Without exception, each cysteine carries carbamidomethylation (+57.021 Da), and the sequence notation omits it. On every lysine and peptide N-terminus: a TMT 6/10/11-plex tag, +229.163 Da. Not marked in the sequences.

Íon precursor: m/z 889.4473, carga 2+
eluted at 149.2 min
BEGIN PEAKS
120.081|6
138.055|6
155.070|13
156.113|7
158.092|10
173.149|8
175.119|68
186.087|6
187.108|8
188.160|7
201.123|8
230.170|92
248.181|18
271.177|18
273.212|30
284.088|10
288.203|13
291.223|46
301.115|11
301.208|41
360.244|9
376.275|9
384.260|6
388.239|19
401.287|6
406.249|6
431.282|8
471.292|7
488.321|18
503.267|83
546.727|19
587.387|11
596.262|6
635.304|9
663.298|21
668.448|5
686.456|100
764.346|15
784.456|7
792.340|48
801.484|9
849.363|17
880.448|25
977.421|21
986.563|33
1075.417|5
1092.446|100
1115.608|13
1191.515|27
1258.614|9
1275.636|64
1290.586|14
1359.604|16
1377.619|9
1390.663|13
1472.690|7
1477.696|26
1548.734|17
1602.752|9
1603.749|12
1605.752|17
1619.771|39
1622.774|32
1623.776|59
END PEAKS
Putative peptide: ASDCEGQDVVSLLR (prob. 0.99)
Mods: only the fixed ones
Calculated mass: 1776.8879 Da
From protein: Hexokinase-3 (HK3, P52790)
Position in protein: 631-644
Taxon: Homo sapiens
Precursor neutral mass: 1776.880 Da
Labelled peaks: 686.456 = y6; 1092.446 = b8; 230.170 = whole tag; 503.267 = b3; 175.119 = y1; 1275.636 = y11; 792.340 = b5; 301.208 = b1; 986.563 = y9; 273.212 = a1; 1191.515 = b9; 1477.696 = y13; 880.448 = p-H2O++; 977.421 = b7; 663.298 = b4; 388.239 = b2; 271.177 = y2-NH3; 488.321 = y4; 849.363 = b6; 1359.604 = b11-H2O; 764.346 = a5; 1290.586 = b10; 1390.663 = y12; 1115.608 = y10; 288.203 = y2; 301.115 = GQD internal; 587.387 = y5; 158.092 = y1-NH3; 635.304 = a4; 801.484 = y7; 1258.614 = y11-NH3; 1377.619 = b11; 360.244 = a2; 201.123 = SL internal; 187.108 = VS internal; 1472.690 = b12-H2O; 471.292 = y4-NH3; 784.456 = y7-NH3; 186.087 = GQ internal; 384.260 = y3-NH3; 401.287 = y3; 668.448 = y6-H2O; 1075.417 = b8-NH3

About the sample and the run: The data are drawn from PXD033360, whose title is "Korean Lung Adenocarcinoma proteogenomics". In terms of species, the sample is from Homo sapiens. Sample conditions: material: lung tissue; clinical group: never-smoker lung adenocarcinoma without EGFR or ALK alteration; extract: tryptic peptides, high-pH reversed-phase fraction, global proteome; fraction: 24. Proteins were subjected to digestion with trypsin. Tandem mass spectra were obtained on Q Exactive by means of HCD fragmentation.